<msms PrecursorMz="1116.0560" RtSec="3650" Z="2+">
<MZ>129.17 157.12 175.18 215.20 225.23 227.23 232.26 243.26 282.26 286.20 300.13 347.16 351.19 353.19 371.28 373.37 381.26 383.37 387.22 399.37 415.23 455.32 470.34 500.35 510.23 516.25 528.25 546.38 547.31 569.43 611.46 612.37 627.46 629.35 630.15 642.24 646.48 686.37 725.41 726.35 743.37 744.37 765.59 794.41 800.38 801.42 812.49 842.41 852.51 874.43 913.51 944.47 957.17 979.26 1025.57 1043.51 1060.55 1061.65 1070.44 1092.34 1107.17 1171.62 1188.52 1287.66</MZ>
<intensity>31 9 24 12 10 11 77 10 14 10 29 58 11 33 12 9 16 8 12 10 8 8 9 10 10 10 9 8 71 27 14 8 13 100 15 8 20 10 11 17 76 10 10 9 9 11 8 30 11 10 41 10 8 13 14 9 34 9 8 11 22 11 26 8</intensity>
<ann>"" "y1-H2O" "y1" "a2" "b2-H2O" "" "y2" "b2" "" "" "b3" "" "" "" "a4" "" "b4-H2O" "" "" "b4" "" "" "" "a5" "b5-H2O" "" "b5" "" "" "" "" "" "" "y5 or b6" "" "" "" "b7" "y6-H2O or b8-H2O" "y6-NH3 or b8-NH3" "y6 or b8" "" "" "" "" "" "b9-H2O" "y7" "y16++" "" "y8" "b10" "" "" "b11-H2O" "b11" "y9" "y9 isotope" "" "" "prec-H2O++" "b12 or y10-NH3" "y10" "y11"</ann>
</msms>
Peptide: EIGVETGGSNVQFAVNPK(+58.01)NGR
Confidence: more likely than not
Competing matches: none close
Observed mass: 2230.097 Da

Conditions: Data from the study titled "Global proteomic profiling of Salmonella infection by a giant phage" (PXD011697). The study asks whether mass spectrometry can characterise the proteome of the giant Salmonella phage SPN3US during liquid infection of Salmonella Typhimurium. Cultures were infected with phage or mock-infected with buffer and sampled at several time points after infection. Whole-cell proteins were separated by SDS-PAGE and each lane was cut into slices for LC-MS/MS. Conditions of this sample: organism: Salmonella enterica serovar Typhimurium; material: cells; medium: M9CA medium with glucose. The protease used was trypsin. For these measurements the instrument was Orbitrap Fusion Lumos. Fragment m/z values are accurate only to about 0.5.